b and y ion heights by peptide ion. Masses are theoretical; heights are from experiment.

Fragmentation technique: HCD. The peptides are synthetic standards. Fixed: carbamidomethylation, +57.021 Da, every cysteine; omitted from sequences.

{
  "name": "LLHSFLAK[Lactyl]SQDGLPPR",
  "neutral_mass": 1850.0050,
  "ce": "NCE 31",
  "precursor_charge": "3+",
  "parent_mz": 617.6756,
  "peaks": {"175.12": [9999, "y1"],"185.12": [4682, "y3^2+"],"227.18": [2210, "b2"],"241.66": [260, "y4^2+"],"272.17": [3610, "y2"],"364.23": [1947, "b3"],"369.22": [8119, "y3"],"491.79": [191, "b8^2+"],"535.31": [645, "b9^2+"],"539.33": [6620, "y5"],"570.80": [78, "y10^2+"],"598.33": [1454, "b5"],"599.33": [1665, "b10^2+"],"654.36": [6718, "y6"],"711.42": [2417, "b6"],"782.46": [5107, "b7"],"790.43": [249, "b14^2+"],"869.47": [4902, "y15^2+"],"982.57": [1219, "b8"],"1069.56": [309, "y9"],"1069.60": [395, "b9"],"1140.60": [492, "y10"]}
}

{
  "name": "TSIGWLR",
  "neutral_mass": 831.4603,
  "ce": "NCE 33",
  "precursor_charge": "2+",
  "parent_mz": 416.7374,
  "peaks": {"175.12": [5048, "y1"],"189.09": [1753, "b2"],"288.20": [1284, "y2"],"474.28": [1016, "y3"],"531.30": [9999, "y4"],"644.39": [4897, "y5"],"731.42": [2087, "y6"]}
}

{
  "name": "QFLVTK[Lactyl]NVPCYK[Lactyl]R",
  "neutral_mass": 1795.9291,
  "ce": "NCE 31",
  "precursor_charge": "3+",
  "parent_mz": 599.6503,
  "peaks": {"175.12": [9999, "y1"],"349.67": [925, "y4^2+"],"375.24": [141, "y2"],"389.22": [3325, "b3"],"395.23": [412, "b6^2+"],"452.25": [94, "b7^2+"],"488.29": [4682, "b4"],"501.78": [1183, "b8^2+"],"538.30": [1992, "y3"],"589.33": [3767, "b5"],"698.33": [328, "y4"],"789.45": [1296, "b6"],"903.49": [970, "b7"],"1002.56": [393, "b8"],"1259.65": [1493, "b10"]}
}

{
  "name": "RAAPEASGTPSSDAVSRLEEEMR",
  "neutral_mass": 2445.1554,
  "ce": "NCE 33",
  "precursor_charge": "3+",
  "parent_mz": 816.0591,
  "peaks": {"175.12": [2951, "y1"],"228.15": [252, "b2"],"299.18": [722, "b3"],"306.16": [8847, "y2"],"421.21": [260, "b9^2+"],"435.20": [1340, "y3"],"481.74": [152, "y7^2+"],"525.28": [1053, "b5"],"564.24": [1139, "y4"],"574.79": [177, "y9^2+"],"596.32": [801, "b6"],"610.31": [9999, "y10^2+"],"614.28": [162, "b13^2+"],"649.80": [310, "b14^2+"],"667.82": [241, "y11^2+"],"683.35": [479, "b7"],"693.29": [480, "y5"],"740.37": [756, "b8"],"754.85": [163, "y13^2+"],"803.38": [671, "y14^2+"],"806.37": [1820, "y6"],"820.90": [923, "b17^2+"],"841.42": [2915, "b9"],"853.90": [207, "y15^2+"],"882.42": [372, "y16^2+"],"925.93": [598, "y17^2+"],"941.97": [1543, "b19^2+"],"961.45": [1769, "y18^2+"],"1006.49": [1981, "b20^2+"],"1025.50": [1638, "b11"],"1025.97": [341, "y19^2+"],"1049.50": [526, "y8"],"1071.01": [7734, "b21^2+"],"1074.50": [1434, "y20^2+"],"1110.02": [598, "y21^2+"],"1112.53": [170, "b12"],"1136.53": [1388, "b22^2+"],"1145.53": [1329, "y22^2+"],"1148.57": [167, "y9"],"1219.61": [266, "y10"],"1227.56": [4682, "b13"],"1298.60": [420, "b14"],"1397.67": [269, "b15"]}
}

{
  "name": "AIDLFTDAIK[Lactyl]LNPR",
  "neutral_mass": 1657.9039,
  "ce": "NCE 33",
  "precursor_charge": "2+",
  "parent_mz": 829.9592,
  "peaks": {"175.12": [965, "y1"],"185.13": [2500, "b2"],"272.17": [2477, "y2"],"300.16": [9306, "b3"],"386.21": [2282, "y3"],"413.24": [1153, "b4"],"442.27": [49, "y7^2+"],"499.30": [2143, "y4"],"560.31": [347, "b5"],"661.36": [131, "b6"],"699.41": [4138, "y5"],"776.38": [245, "b7"],"812.50": [2805, "y6"],"847.42": [334, "b8"],"883.54": [4731, "y7"],"960.50": [125, "b9"],"998.56": [4858, "y8"],"1099.61": [9999, "y9"],"1246.68": [7074, "y10"],"1359.76": [1053, "y11"],"1474.79": [1920, "y12"]}
}

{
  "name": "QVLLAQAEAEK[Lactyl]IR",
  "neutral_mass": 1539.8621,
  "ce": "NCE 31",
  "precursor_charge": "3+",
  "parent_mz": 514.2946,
  "peaks": {"175.12": [9999, "y1"],"228.13": [3154, "b2"],"244.66": [79, "y3^2+"],"288.20": [3354, "y2"],"309.18": [210, "y4^2+"],"344.70": [1148, "y5^2+"],"409.22": [983, "y6^2+"],"444.74": [581, "y7^2+"],"454.30": [2196, "b4"],"488.32": [4968, "y3"],"525.34": [2527, "b5"],"617.36": [6918, "y4"],"627.34": [194, "b11^2+"],"653.40": [1931, "b6"],"657.37": [90, "y11^2+"],"688.40": [8847, "y5"],"724.44": [1095, "b7"],"817.44": [4558, "y6"],"888.48": [3828, "y7"],"1016.54": [192, "y8"],"1053.56": [212, "b10"],"1087.57": [115, "y9"],"1253.67": [154, "b11"]}
}

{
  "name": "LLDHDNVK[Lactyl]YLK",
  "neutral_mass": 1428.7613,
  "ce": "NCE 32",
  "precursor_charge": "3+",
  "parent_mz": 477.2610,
  "peaks": {"147.11": [9999, "y1"],"212.13": [139, "y3^2+"],"227.18": [1005, "b2"],"240.13": [428, "b4^2+"],"260.20": [4336, "y2"],"297.65": [274, "b5^2+"],"342.20": [346, "b3"],"354.67": [43, "b6^2+"],"361.73": [521, "y5^2+"],"423.26": [5034, "y3"],"479.26": [596, "b4"],"544.79": [7026, "y8^2+"],"585.79": [626, "b9^2+"],"594.29": [2043, "b5"],"602.30": [5585, "y9^2+"],"623.38": [5253, "y4"],"658.85": [6869, "y10^2+"],"708.33": [2219, "b6"],"722.44": [817, "y5"],"807.40": [826, "b7"],"836.49": [958, "y6"],"951.51": [2863, "y7"],"1007.52": [328, "b8"],"1088.57": [373, "y8"],"1170.58": [393, "b9"]}
}

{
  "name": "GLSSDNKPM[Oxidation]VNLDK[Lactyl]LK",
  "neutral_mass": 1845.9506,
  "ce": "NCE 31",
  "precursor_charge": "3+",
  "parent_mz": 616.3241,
  "peaks": {"147.11": [5112, "y1"],"171.11": [9999, "b2"],"258.14": [4311, "b3"],"260.20": [2369, "y2"],"401.74": [208, "y6^2+"],"451.27": [272, "y7^2+"],"460.20": [435, "b5"],"460.31": [1144, "y3"],"575.34": [2771, "y4"],"580.27": [1080, "b11^2+"],"637.36": [558, "y10^2+"],"688.42": [1365, "y5"],"694.33": [79, "b13^2+"],"694.38": [1590, "y11^2+"],"751.90": [1093, "y12^2+"],"794.39": [789, "b14^2+"],"795.41": [3032, "y13^2+"],"799.39": [632, "b8"],"802.47": [1872, "y6"],"838.93": [9716, "y14^2+"],"895.47": [472, "y15^2+"],"901.54": [1258, "y7"],"1145.62": [6327, "y9"]}
}

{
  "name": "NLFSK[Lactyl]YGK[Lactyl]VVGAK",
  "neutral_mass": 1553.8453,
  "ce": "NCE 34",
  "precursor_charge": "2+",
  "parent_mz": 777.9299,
  "peaks": {"147.11": [4665, "y1"],"218.15": [788, "y2"],"228.13": [8578, "b2"],"275.17": [5620, "y3"],"374.24": [5126, "y4"],"375.20": [4948, "b3"],"473.31": [2551, "y5"],"673.42": [1268, "y6"],"730.45": [7939, "y7"],"893.51": [9999, "y8"],"1093.63": [2597, "y9"],"1180.66": [7206, "y10"],"1327.73": [4838, "y11"]}
}

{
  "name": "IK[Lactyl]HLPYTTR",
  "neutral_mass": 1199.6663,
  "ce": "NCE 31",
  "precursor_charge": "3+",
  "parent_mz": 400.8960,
  "peaks": {"175.12": [4768, "y1"],"189.11": [170, "y3^2+"],"276.17": [1180, "y2"],"314.21": [583, "b2"],"319.17": [4289, "y5^2+"],"331.21": [435, "b5^2+"],"377.21": [3811, "y3"],"444.24": [447, "y7^2+"],"451.27": [9999, "b3"],"540.28": [4062, "y4"],"544.30": [2225, "y8^2+"],"564.35": [2046, "b4"],"637.33": [5439, "y5"],"661.40": [448, "b5"],"750.41": [346, "y6"]}
}

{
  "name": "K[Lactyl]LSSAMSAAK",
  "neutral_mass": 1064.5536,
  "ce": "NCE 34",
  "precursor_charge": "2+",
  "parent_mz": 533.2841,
  "peaks": {"147.11": [556, "y1"],"218.15": [713, "y2"],"289.19": [662, "y3"],"314.21": [1327, "b2"],"376.22": [1299, "y4"],"401.24": [928, "b3"],"488.27": [38, "b4"],"507.26": [691, "y5"],"559.31": [87, "b5"],"578.30": [614, "y6"],"665.33": [1360, "y7"],"690.35": [58, "b6"],"752.36": [9999, "y8"],"848.42": [145, "b8"],"865.44": [2331, "y9"]}
}

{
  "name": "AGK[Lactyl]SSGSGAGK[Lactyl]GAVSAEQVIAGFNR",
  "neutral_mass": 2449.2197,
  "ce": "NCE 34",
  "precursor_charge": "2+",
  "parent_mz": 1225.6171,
  "peaks": {"175.12": [2280, "y1"],"289.16": [1771, "y2"],"329.18": [4196, "b3"],"416.21": [814, "b4"],"436.23": [751, "y3"],"493.25": [5795, "y4"],"564.29": [6479, "y5"],"677.37": [5634, "y6"],"704.32": [733, "b8"],"776.44": [2790, "y7"],"904.50": [1669, "y8"],"1033.54": [2352, "y9"],"1104.58": [2610, "y10"],"1191.61": [9999, "y11"],"1290.68": [4350, "y12"],"1361.72": [2334, "y13"],"1418.74": [8334, "y14"],"1618.85": [2558, "y15"],"1675.88": [4729, "y16"],"1803.93": [1515, "y18"],"1890.97": [792, "y19"],"1947.99": [931, "y20"]}
}

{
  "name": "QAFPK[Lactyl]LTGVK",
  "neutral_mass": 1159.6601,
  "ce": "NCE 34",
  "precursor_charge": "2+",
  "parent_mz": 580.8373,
  "peaks": {"147.11": [1699, "y1"],"200.10": [1788, "b2"],"246.18": [287, "y2"],"303.20": [924, "y3"],"347.17": [1478, "b3"],"359.23": [80, "y6^2+"],"404.25": [1806, "y4"],"407.76": [5541, "y7^2+"],"481.29": [974, "y8^2+"],"517.33": [1734, "y5"],"717.45": [1191, "y6"],"814.50": [9999, "y7"],"961.57": [3471, "y8"],"1032.61": [492, "y9"]}
}

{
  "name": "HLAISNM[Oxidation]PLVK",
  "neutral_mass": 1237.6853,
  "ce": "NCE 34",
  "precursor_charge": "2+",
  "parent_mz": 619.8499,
  "peaks": {"147.11": [3337, "y1"],"246.18": [1286, "y2"],"251.15": [9999, "b2"],"322.19": [2661, "b3"],"392.19": [2470, "b7^2+"],"435.27": [937, "b4"],"456.32": [3545, "y4"],"636.35": [1525, "b6"],"783.38": [2910, "b7"],"804.43": [1423, "y7"],"917.51": [984, "y8"],"988.55": [3493, "y9"],"993.52": [382, "b9"],"1101.63": [1223, "y10"]}
}